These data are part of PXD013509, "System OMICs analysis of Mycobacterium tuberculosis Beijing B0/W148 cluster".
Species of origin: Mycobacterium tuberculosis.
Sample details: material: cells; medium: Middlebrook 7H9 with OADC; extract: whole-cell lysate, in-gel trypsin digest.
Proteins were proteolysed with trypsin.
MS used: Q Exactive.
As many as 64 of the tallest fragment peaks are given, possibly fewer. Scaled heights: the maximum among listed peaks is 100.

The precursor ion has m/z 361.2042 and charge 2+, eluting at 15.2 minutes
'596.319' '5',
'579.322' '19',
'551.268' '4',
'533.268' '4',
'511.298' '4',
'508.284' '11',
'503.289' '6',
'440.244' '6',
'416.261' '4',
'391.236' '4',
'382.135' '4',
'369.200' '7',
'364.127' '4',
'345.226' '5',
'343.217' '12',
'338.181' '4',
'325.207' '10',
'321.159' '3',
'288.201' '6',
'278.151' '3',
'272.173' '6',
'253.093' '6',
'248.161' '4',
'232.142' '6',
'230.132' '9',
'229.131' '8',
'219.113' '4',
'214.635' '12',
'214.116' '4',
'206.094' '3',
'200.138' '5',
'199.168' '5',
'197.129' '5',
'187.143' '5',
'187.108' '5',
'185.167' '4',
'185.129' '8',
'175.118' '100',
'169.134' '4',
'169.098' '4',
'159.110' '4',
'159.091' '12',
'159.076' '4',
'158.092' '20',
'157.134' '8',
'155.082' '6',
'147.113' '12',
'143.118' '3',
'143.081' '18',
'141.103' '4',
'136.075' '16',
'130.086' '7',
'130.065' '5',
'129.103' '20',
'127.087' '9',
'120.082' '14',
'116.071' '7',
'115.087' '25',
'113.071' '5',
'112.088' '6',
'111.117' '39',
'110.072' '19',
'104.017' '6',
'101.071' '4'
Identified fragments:
175.12 → y1
338.18 → y2
508.28 → y4
579.32 → y5
143.08 → b2
214.12 → b3
158.09 → y1-NH3
321.16 → y2-NH3
115.09 → a2
112.09 → imm(R-NH3)
136.08 → imm(Y)
First choice: AAAGIYR
Confidence: high, 90%
Modified residues: none
Theoretical neutral mass: 720.3919 Da
Matched intensity: 38%
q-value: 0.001
Species: Mycobacterium tuberculosis
Stretches of unproven order: G4-I5